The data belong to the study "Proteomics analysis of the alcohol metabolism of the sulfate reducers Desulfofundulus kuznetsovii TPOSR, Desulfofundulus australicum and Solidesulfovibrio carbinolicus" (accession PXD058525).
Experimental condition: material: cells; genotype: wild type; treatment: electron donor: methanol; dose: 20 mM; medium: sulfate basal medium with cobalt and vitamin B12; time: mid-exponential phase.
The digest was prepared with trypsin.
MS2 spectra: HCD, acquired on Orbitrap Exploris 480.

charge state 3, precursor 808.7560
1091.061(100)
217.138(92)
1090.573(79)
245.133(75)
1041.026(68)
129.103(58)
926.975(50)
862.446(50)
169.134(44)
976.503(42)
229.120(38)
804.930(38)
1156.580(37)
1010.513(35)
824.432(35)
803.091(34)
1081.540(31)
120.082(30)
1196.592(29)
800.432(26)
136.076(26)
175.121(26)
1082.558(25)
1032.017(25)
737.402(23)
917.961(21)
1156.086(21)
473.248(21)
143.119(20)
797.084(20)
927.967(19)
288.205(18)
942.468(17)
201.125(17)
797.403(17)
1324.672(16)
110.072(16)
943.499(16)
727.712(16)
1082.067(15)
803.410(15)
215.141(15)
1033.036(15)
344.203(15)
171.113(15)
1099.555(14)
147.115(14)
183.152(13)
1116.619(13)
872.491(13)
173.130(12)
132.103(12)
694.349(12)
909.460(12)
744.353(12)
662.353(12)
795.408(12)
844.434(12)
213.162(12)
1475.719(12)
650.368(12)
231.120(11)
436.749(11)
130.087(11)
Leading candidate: IMVEVEN(+0.98)GKVKDAWSSSQLFR
Probability correct: 99%
Formula: C107H170N28O34S; Theoretical neutral mass: 2423.2155 Da; Matched intensity: 61%; Bond coverage: 15 of 20; Protein match: Periplasmic [NiFe] hydrogenase large subunit (C3Y92_13770, A0A4V0YR16); Residues: 30-50; Neutral mass: 2423.246 Da
Fragment ions: F immonium (120.082), y1 (175.121), int. VE-CO (201.125), a2 (217.138), int. VE (229.120), int. MV (231.120), b2 (245.133), b3 (344.203), b4 (473.248), y5 (650.368), y18+++ (694.349), y6 (737.402), prec-NH3+++ (803.091), y14++ (804.930), y7 (824.432), b15++ (844.434), y15++ (862.446), y16-H2O++ (917.961), y16++ (926.975), y17++ (976.503), y8 (1010.513), y18-H2O++ (1032.017), y18++ (1041.026), y9 (1081.540), y19-NH3++ (1082.067), b10-H2O (1082.558), y19++ (1090.573), y20++ (1156.086), y20++ isotope (1156.580), y10 (1196.592), y11 (1324.672)